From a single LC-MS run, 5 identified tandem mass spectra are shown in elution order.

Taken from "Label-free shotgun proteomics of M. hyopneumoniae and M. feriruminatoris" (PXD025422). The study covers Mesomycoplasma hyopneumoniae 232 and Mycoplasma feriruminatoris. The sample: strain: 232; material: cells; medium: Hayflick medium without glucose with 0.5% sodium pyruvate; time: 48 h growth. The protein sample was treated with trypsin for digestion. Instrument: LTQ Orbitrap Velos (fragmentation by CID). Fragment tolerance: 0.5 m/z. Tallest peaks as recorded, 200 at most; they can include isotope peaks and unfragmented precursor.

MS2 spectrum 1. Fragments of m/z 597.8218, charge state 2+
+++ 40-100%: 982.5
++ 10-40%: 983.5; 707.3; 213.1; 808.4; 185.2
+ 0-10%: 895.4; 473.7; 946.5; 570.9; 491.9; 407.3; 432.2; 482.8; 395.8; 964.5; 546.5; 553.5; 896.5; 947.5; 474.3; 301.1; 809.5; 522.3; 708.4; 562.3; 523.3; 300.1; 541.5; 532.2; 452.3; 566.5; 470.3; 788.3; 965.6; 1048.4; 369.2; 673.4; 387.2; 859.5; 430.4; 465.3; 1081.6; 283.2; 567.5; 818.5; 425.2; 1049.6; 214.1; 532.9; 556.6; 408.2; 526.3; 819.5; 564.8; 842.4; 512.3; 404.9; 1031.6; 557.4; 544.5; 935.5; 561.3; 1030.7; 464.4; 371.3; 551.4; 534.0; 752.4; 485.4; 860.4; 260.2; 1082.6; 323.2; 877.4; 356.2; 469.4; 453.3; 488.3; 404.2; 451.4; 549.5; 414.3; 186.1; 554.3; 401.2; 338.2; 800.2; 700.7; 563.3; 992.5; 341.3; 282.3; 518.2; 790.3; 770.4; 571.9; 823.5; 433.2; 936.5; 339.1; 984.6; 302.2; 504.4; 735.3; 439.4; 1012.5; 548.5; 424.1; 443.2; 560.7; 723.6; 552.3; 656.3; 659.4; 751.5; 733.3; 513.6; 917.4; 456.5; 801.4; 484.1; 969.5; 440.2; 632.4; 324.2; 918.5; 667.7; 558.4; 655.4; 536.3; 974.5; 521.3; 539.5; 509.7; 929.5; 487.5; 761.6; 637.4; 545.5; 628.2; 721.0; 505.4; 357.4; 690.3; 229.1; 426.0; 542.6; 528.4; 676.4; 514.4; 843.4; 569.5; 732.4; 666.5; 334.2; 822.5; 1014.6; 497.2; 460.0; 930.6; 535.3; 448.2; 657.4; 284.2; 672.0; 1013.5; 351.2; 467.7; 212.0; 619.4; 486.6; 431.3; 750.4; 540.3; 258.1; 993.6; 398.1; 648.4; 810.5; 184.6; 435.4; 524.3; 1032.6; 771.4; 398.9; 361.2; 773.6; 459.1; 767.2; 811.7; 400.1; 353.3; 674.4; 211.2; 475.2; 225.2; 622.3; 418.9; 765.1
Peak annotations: 407.3 (y3 +FIK), 522.3 (y4 +D), 707.3 (y6 +NA), 808.4 (y7 +T), 895.4 (y8 +S), 982.5 (y9 +S), 491.9 (y9^2), 541.5 (y10^2 +V), 213.1 (b2 +LV), 300.1 (b3 +S), 395.8 (y7-H2O^2), 964.5 (y9-H2O), 482.8 (y9-H2O^2), 532.2 (y10-H2O^2), 185.2 (a2), 408.2 (y3 M+1), 708.4 (y6 M+1), 809.5 (y7 M+1), 896.5 (y8 M+1), 965.6 (y9-H2O M+1), 983.5 (y9 M+1)
Leading candidate: LVSSTNADFIK
Assignment confidence: high
Next best: n/a
Error: -0.1 ppm

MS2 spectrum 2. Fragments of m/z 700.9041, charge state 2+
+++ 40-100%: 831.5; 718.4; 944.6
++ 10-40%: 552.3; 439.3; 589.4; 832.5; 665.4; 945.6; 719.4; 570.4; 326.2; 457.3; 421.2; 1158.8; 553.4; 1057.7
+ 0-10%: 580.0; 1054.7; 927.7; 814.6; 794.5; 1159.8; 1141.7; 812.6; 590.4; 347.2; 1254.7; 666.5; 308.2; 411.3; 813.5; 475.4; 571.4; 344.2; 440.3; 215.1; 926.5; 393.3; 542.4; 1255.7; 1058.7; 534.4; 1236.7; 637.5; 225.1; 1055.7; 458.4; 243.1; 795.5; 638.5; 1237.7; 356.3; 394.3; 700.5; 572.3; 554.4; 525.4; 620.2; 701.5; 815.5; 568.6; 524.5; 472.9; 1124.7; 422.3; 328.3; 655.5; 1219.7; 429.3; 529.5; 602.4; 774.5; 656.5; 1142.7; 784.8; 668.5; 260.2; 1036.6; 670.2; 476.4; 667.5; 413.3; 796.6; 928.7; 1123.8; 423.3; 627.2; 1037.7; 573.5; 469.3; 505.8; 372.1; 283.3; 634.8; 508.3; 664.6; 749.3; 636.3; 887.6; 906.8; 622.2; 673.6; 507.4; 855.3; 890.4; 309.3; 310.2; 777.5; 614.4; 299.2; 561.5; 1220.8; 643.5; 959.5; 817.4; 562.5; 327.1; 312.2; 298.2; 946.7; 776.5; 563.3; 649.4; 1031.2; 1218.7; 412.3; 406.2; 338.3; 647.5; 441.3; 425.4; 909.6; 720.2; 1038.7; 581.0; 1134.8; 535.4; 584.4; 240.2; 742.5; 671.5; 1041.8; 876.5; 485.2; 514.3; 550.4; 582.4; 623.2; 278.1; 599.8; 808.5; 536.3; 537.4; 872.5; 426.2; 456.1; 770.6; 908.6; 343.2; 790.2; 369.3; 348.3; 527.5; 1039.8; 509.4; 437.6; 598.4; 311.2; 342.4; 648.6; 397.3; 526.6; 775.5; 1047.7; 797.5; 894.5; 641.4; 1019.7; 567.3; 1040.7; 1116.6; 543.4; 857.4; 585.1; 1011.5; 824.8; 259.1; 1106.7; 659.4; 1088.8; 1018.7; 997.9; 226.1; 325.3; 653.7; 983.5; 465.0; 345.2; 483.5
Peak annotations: 347.2 (y3 +SLK), 475.4 (y4 +Q), 589.4 (y5 +N), 718.4 (y6 +E), 831.5 (y7 +L), 944.6 (y8 +L), 472.9 (y8^2), 1057.7 (y9 +I), 1158.8 (y10 +T), 580.0 (y10^2), 243.1 (b2 +EI), 344.2 (b3 +T), 457.3 (b4 +I), 570.4 (b5 +L), 812.6 (b7 +LE), 1054.7 (b9 +NQ), 1254.7 (b11 +SL), 814.6 (y7-NH3), 927.7 (y8-NH3), 225.1 (b2-H2O), 326.2 (b3-H2O), 439.3 (b4-H2O), 552.3 (b5-H2O), 665.4 (b6-H2O), 794.5 (b7-H2O), 1236.7 (b11-H2O), 215.1 (a2), 429.3 (a4), 542.4 (a5), 655.5 (a6), 476.4 (y4 M+1), 553.4 (b5-H2O M+1), 590.4 (y5 M+1), 666.5 (b6-H2O M+1), 719.4 (y6 M+1), 795.5 (b7-H2O M+1), 815.5 (y7-NH3 M+1), 832.5 (y7 M+1), 928.7 (y8-NH3 M+1), 945.6 (y8 M+1), 1055.7 (b9 M+1), 1058.7 (y9 M+1), 1159.8 (y10 M+1), 1255.7 (b11 M+1)
Leading candidate: EITILLENQSLK
Assignment confidence: high
Next best: n/a
Error: +1.0 ppm

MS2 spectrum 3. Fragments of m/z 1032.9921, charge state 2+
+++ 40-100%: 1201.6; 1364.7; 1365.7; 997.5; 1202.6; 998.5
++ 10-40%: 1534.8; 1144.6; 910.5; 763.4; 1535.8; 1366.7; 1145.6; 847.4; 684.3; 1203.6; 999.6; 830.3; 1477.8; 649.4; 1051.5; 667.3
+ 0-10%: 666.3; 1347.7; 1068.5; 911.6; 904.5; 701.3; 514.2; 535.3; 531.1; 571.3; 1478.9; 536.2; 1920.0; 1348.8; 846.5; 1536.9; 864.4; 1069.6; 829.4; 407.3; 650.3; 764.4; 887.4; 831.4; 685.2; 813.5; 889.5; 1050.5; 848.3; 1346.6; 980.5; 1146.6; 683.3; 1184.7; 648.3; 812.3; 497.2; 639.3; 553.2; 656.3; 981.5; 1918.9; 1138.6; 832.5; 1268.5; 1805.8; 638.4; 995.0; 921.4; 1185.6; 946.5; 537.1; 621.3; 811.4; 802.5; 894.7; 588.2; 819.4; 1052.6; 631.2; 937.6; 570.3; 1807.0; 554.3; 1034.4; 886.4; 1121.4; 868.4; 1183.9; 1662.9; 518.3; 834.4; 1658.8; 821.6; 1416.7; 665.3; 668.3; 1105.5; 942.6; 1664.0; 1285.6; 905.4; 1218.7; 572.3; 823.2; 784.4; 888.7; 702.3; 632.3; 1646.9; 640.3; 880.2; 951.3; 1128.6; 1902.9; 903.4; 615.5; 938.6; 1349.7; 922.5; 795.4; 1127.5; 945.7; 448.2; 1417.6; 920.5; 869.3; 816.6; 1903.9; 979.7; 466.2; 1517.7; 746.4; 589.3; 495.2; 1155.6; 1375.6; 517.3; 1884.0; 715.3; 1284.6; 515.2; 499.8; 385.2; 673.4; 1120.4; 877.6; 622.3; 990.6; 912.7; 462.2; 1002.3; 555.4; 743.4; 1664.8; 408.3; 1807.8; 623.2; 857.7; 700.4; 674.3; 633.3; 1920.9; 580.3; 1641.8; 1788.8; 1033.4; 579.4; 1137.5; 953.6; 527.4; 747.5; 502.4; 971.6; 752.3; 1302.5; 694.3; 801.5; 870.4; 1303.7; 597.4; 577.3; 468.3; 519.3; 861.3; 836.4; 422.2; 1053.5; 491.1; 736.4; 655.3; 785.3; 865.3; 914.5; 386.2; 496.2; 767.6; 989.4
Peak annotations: 407.3 (y3 +FLK), 535.3 (y4 +Q), 649.4 (y5 +N), 763.4 (y6 +N), 910.5 (y7 +F), 997.5 (y8 +S), 1144.6 (y9 +F), 1201.6 (y10 +G), 1364.7 (y11 +Y), 1477.8 (y12 +I), 1534.8 (y13 +G), 1662.9 (y14 +Q), 531.1 (b5), 588.2 (b6 +G), 701.3 (b7 +I), 864.4 (b8 +Y), 921.4 (b9 +G), 1068.5 (b10 +F), 1155.6 (b11 +S), 1416.7 (b13 +FN), 1658.8 (b15 +NQ), 1805.8 (b16 +F), 1918.9 (b17 +L), 518.3 (y4-NH3), 746.4 (y6-NH3), 1346.6 (y11-H2O), 1347.7 (y11-NH3), 514.2 (b5-NH3), 570.3 (b6-H2O), 571.3 (b6-NH3), 683.3 (b7-H2O), 684.3 (b7-NH3), 846.5 (b8-H2O), 847.4 (b8-NH3), 903.4 (b9-H2O), 904.5 (b9-NH3), 1050.5 (b10-H2O), 1051.5 (b10-NH3), 1138.6 (b11-NH3), 1285.6 (b12-NH3), 408.3 (y3 M+1), 515.2 (b5-NH3 M+1), 572.3 (b6-NH3 M+1), 650.3 (y5 M+1), 685.2 (b7-NH3 M+1), 702.3 (b7 M+1), 764.4 (y6 M+1), 848.3 (b8-NH3 M+1), 865.3 (b8 M+1), 905.4 (b9-NH3 M+1), 911.6 (y7 M+1), 922.5 (b9 M+1), 998.5 (y8 M+1), 1052.6 (b10-NH3 M+1), 1069.6 (b10 M+1), 1145.6 (y9 M+1), 1202.6 (y10 M+1), 1348.8 (y11-NH3 M+1), 1365.7 (y11 M+1), 1417.6 (b13 M+1), 1478.9 (y12 M+1), 1535.8 (y13 M+1), 1664.0 (y14 M+1)
Leading candidate: SSNNQGIYGFSFNNQFLK
Assignment confidence: high
Next best: n/a
Error: -0.2 ppm

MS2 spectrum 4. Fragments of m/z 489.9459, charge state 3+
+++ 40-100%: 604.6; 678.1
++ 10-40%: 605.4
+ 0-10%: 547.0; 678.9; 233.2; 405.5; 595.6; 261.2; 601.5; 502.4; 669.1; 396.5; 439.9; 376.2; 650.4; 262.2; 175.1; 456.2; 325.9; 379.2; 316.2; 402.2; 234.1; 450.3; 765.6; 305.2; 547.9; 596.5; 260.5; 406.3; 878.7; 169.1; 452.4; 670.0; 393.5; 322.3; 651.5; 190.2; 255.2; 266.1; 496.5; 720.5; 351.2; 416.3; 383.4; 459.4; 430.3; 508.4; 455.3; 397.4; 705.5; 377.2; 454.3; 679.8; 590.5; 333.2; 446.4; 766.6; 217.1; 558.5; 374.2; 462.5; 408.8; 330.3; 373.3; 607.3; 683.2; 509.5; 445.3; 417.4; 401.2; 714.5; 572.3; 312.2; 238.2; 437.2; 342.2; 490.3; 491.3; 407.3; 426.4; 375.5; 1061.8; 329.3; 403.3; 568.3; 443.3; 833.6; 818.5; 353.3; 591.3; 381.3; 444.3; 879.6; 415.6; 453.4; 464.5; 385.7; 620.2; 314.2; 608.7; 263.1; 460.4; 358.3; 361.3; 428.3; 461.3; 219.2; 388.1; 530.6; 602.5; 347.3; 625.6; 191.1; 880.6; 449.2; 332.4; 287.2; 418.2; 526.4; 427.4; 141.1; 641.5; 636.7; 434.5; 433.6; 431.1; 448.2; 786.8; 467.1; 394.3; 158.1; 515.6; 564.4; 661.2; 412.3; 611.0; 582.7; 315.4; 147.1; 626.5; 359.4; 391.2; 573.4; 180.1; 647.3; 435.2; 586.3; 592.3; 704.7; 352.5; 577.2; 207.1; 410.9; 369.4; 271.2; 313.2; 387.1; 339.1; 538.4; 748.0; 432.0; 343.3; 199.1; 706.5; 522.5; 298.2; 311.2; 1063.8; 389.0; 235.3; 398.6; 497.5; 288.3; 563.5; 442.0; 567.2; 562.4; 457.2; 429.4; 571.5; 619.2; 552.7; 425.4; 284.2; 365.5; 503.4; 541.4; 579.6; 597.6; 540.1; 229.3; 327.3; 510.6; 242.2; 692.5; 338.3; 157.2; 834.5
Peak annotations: 547.0 (y9^2), 604.6 (y10^2 +D), 678.1 (y11^2 +F), 261.2 (b2 +IF), 595.6 (y10-H2O^2), 669.1 (y11-H2O^2), 233.2 (a2)
Leading candidate: IFDTIIDSFIRK
Assignment confidence: high
Next best: n/a
Error: +1.7 ppm

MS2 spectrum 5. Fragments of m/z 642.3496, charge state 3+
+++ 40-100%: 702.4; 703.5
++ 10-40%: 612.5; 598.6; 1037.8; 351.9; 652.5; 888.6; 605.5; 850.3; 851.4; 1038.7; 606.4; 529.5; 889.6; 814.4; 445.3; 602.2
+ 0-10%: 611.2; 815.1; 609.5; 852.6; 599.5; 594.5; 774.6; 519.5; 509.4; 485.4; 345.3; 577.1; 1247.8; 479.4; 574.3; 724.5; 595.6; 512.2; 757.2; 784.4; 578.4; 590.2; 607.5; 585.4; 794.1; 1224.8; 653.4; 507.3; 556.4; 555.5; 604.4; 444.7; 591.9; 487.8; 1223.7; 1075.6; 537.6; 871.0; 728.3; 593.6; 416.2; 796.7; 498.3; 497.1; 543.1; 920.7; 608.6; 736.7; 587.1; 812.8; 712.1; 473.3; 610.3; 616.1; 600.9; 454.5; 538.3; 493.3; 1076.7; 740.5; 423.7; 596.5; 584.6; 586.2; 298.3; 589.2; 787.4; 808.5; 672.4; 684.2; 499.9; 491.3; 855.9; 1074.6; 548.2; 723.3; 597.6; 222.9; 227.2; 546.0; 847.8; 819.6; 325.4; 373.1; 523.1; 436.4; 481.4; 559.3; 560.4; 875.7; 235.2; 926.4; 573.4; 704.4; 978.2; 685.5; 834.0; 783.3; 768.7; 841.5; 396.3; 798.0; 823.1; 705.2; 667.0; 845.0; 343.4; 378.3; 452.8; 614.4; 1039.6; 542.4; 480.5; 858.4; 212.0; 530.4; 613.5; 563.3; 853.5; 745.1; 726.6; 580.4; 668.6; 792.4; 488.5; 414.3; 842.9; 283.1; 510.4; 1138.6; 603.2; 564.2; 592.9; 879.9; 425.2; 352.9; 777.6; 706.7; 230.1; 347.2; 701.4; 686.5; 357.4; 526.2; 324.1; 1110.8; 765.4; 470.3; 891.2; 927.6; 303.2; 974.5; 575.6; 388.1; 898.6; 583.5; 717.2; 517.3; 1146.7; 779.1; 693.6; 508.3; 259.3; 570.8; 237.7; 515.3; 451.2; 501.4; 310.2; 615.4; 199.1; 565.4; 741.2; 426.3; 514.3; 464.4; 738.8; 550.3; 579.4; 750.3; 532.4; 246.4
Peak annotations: 378.3 (y4), 605.5 (y6 +NI), 702.4 (y7 +P), 351.9 (y7^2), 888.6 (y8 +W), 1074.6 (y9 +W), 602.2 (y10^2 +Q), 652.5 (y11^2 +T), 814.4 (y14^2 +PNI), 850.3 (y15^2 +A), 227.2 (b2 +LI), 298.3 (b3 +A), 509.4 (b5 +PN), 1037.8 (b9), 1223.7 (b10 +W), 612.5 (b10^2), 510.4 (b5 M+1), 703.5 (y7 M+1), 889.6 (y8 M+1), 1038.7 (b9 M+1)
Leading candidate: LIAPNITQWWPNISGSK
Assignment confidence: high
Next best: n/a
Error: +3.3 ppm